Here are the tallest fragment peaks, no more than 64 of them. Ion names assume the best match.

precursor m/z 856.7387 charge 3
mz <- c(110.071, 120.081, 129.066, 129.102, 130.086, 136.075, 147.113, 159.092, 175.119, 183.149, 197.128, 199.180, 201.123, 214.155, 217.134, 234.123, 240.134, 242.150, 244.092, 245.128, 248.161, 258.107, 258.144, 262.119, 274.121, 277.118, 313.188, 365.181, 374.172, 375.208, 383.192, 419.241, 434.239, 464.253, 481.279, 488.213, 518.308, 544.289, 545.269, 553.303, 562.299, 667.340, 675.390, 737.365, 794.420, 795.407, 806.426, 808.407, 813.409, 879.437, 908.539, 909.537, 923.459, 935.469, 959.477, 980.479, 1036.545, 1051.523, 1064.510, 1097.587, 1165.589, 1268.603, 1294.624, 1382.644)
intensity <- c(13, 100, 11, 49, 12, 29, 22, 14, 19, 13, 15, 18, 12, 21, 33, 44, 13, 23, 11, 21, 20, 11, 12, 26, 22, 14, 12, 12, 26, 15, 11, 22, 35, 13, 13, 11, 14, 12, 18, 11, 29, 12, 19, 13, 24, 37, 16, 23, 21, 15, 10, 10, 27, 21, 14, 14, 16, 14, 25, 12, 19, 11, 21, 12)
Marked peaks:
ion	m/z
y1 +K	147.113
y2 +T	248.161
y3 +W	434.239
y4 +Q	562.299
y5 +I	675.390
y6 +M	806.426
y7 +E	935.469
y8 +E	1064.510
y10 +GF	1268.603
y11 +N	1382.644
b2 +QL	242.150
b3 +A	313.188
b8	813.409
y1-H2O	129.102
y1-NH3	130.086
y4-H2O	544.289
y4-NH3	545.269
b4-NH3	383.192
b5-H2O	481.279
b6-NH3	553.303
b7-H2O	667.340
b8-H2O	795.407
a2	214.155
internal PF-CO	217.134
internal ASV-H2O	240.134
internal DQ	244.092
internal PF	245.128
internal ASV	258.144
internal FE	277.118
internal PFE	374.172
internal DQPF	488.213
imm(F)	120.081
imm(W)	159.092
What it could be:
- QLASVADQPFENGFEEMIQWTK 99%
PTMs: none; Mass error: -2.3 ppm; Bond coverage: 13 of 21; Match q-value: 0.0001; Protein: Small ribosomal subunit protein mS31 (Mrps31, Q61733); Protein positions: 274-295; Protein's organism: Mus musculus; Order taken from the database: Q1-L2, S4-Q8, P9-E11, G13-F14

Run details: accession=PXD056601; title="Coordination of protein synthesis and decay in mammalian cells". Sample origin: Mus musculus. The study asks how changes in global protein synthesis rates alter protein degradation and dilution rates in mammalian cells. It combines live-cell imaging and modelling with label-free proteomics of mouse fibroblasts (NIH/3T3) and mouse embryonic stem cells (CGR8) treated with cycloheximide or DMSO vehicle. The digestion used trypsin. Fragmentation was carried out by HCD, with Orbitrap Exploris 480 as the instrument.